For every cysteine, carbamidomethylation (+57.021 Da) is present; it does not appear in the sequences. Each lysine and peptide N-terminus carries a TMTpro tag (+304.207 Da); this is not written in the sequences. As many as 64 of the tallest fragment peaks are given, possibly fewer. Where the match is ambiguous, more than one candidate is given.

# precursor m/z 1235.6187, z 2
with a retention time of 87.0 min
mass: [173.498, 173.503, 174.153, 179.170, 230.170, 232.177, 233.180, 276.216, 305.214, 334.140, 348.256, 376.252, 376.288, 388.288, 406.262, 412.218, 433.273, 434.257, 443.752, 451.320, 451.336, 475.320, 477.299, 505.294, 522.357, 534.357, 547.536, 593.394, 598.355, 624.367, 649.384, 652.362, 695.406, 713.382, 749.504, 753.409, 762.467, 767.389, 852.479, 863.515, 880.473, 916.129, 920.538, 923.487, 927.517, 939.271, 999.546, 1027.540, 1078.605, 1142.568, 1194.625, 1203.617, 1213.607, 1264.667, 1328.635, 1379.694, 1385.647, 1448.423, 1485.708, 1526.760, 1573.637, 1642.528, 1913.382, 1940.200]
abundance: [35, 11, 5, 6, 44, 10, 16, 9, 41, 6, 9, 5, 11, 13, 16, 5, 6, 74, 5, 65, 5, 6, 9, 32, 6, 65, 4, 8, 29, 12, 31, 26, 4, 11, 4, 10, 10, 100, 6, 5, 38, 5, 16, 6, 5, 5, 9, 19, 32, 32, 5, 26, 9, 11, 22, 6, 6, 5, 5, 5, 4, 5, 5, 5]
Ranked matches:
1. EAFDLFDADGTGTIDM[Oxidation]K (99%)
Formula: C96[13C]14H170N20[15N]4O37S
Calculated monoisotopic mass: 2469.2231 Da
Bonds covered: 14 of 16
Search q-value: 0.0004
Protein match: Centrin 2 (Cetn2, G3V9W0)
Taxon: Rattus norvegicus
Order not shown by the fragments: T11-G12, T13-I14
Matched peaks: 451.320: y1 | 598.355: y2 | 713.382: y3 | 927.517: y5 | 434.257: b1 | 505.294: b2 | 652.362: b3 | 767.389: b4 | 880.473: b5 | 1027.540: b6 | 1142.568: b7 | 1213.607: b8 | 1328.635: b9 | 1385.647: b10 | 534.357: y2-64 | 649.384: y3-64 | 762.467: y4-64 | 863.515: y5-64 | 920.538: y6-64 | 1078.605: y8-64 | 1264.667: y10-64 | 1379.694: y11-64 | 1526.760: y12-64 | 406.262: a1 | 477.299: a2 | 624.367: a3 | 852.479: a5 | 999.546: a6 | 1203.617: prec-64^2 | 334.140: AFD internal | 305.214: intact tag

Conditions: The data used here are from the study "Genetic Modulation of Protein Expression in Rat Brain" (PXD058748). The specimen is from Rattus norvegicus. Recorded for this sample: material: whole brain. Digest: trypsin. MS2 spectra: HCD, acquired on Orbitrap Fusion.